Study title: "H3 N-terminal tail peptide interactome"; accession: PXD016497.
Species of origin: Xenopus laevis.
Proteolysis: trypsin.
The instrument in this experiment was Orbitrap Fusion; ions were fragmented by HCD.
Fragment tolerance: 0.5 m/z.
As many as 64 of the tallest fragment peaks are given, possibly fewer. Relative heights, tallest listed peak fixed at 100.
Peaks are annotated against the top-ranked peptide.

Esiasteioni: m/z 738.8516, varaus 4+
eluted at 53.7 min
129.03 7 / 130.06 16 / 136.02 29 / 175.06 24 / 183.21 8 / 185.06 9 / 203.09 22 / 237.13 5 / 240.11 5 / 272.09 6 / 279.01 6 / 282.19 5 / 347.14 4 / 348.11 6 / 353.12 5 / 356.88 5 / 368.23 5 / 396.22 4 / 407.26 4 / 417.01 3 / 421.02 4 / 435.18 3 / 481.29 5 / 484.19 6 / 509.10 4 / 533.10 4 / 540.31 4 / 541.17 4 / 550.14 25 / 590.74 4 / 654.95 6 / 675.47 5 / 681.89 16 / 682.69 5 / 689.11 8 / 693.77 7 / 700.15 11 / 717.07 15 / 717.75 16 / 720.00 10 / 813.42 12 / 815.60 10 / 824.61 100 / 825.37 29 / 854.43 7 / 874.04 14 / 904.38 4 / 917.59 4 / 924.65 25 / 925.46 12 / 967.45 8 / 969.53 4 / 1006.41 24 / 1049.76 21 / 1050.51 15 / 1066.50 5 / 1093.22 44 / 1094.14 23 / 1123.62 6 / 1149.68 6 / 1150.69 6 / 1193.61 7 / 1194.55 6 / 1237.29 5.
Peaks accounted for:
* 175.06 = y1 +R
* 368.23 = y5++
* 590.74 = y9++
* 824.61 = y13++
* 874.04 = y14++ +V
* 924.65 = y15++ +T
* 1006.41 = y16++ +Y
* 1049.76 = y17++ +S
* 700.15 = y17+++
* 1093.22 = y18++ +S
* 1149.68 = y19++ +L
* 203.09 = b2 +TT
* 481.29 = b4 +YD
* 815.60 = y13-H2O++
* 185.06 = b2-H2O
* 348.11 = b3-H2O
* 550.14 = b5-H2O or y13+++
* 136.02 = immonium Y
What it could be:
  TTYDSSLSSYTVPLEKDNTDEFRQR (99%)
Mods: none
Matched intensity: 52%
Bond coverage: 12 of 24
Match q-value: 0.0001
Taxon: Xenopus laevis